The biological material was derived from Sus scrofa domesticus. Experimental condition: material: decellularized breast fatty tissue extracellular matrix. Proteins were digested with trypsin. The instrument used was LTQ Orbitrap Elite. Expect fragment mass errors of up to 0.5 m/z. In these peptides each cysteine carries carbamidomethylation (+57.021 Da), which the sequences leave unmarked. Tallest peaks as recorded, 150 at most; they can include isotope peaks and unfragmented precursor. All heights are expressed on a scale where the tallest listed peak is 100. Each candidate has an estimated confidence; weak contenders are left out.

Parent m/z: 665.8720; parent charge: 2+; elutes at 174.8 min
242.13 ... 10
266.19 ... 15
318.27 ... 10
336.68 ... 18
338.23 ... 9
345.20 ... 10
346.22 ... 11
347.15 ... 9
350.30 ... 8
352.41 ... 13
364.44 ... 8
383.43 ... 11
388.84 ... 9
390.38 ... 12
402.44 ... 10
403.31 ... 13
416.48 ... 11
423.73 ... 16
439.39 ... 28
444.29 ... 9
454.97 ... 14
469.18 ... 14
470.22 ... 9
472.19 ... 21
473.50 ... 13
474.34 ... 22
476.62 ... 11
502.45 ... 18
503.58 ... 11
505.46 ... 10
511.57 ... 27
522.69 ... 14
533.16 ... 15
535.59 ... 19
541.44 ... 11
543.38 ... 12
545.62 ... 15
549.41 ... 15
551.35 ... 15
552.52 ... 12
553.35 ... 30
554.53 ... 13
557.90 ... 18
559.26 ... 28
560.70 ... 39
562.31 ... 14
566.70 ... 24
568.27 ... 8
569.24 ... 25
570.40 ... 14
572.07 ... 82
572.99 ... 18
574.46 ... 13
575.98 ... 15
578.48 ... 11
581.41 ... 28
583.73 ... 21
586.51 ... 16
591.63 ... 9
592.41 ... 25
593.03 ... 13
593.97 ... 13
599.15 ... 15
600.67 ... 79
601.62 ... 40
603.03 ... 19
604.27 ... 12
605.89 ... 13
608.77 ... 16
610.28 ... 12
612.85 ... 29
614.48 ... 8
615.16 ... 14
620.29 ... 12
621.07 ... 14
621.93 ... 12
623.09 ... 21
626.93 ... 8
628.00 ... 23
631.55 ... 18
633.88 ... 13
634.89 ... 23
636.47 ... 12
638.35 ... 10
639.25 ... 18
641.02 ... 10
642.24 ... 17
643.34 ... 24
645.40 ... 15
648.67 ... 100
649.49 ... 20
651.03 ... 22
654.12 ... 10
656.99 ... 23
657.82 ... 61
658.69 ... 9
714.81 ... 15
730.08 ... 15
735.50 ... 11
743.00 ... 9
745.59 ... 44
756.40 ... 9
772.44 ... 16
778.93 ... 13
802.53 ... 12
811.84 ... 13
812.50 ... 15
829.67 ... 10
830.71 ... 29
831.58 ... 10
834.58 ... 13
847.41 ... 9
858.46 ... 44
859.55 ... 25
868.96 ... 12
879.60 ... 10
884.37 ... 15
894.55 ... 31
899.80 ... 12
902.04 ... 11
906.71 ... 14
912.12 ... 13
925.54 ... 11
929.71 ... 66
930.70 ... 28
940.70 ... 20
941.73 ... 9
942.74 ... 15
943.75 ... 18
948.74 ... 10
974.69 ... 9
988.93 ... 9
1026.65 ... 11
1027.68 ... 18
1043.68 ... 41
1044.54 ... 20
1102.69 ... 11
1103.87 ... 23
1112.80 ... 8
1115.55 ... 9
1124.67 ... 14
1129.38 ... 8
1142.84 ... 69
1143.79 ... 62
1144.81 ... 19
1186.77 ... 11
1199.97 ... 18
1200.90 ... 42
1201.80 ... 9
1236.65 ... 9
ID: ALGFLGGELANVGL
ID confidence: confident
Share of listed intensity explained: 21%
Cleavages seen: 8 of 13
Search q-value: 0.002
Neutral mass: 1329.729 Da
Order taken from the database: A1-F4, G7-E8, G13-L14
Peak labels:
- 1142.84: b12
- 929.71: b10
- 1143.79: b12 isotope
- 657.82: p-NH3^2
- 745.59: b8
- 858.46: b9
- 1043.68: b11
- 930.70: b10 isotope
- 859.55: b9 isotope
- 656.99: p-H2O^2
- 1044.54: b11 isotope
- 502.45: b5
- 586.51: y6
- 772.44: y8
- 942.74: y10
- 473.50: y5
- 541.44: b6-H2O
- 402.44: y4
- 829.67: y9
- 568.27: y6-H2O